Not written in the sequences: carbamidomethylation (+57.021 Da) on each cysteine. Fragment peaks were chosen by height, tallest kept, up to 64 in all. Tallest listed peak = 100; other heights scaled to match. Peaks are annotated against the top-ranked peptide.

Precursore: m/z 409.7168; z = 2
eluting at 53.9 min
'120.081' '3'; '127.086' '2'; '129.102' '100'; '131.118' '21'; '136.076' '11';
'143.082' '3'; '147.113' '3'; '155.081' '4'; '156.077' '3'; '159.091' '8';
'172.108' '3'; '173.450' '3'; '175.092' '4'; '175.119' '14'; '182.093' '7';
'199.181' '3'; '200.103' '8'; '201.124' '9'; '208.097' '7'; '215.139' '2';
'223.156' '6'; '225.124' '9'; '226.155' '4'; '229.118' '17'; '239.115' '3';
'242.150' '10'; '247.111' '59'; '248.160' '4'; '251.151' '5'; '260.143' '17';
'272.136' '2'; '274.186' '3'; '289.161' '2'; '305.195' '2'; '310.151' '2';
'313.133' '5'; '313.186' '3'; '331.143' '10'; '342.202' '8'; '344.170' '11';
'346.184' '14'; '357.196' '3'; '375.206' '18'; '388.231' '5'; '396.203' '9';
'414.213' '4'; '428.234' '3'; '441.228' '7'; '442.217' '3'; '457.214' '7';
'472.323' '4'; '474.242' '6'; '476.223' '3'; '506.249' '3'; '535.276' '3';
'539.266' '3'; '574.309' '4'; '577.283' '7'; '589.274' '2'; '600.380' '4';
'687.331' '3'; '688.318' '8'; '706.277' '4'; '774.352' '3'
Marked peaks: y1 +K = 147.113; y4 +TEE = 506.249; y5 +A = 577.283; b2 +LQ = 242.150; b3 +A = 313.186; y1-H2O = 129.102; y6-H2O = 687.331; y6-NH3 = 688.318; y6-H2O^2 = 344.170; b2-NH3 = 225.124
Peptide: LQATEEK 85%
Modifications: none
Formula: C34H59N9O14
Calculated mass: 817.4181 Da
Matched intensity: 29%
Backbone bonds with an ion: 3 of 6
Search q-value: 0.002
Measured neutral mass: 817.419 Da
Residues whose order the peaks leave open: L1-Q2, T4-E6

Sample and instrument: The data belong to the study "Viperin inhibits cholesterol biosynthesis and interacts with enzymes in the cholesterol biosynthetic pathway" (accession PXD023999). Species of origin: Homo sapiens. The study asks how the antiviral protein viperin affects cholesterol biosynthesis and which proteins it binds. FLAG-tagged viperin or empty vector was expressed in HEK293T cells, and anti-FLAG immunoprecipitates were analysed by label-free proteomics in triplicate to define the viperin interactome. Experimental condition: strain: HEK293T; material: cells; genotype: 3x-FLAG empty vector; treatment: anti-FLAG pull-down; extract: anti-FLAG immunoprecipitation. Proteins were digested with trypsin. Spectra were recorded on Orbitrap Fusion using HCD fragmentation.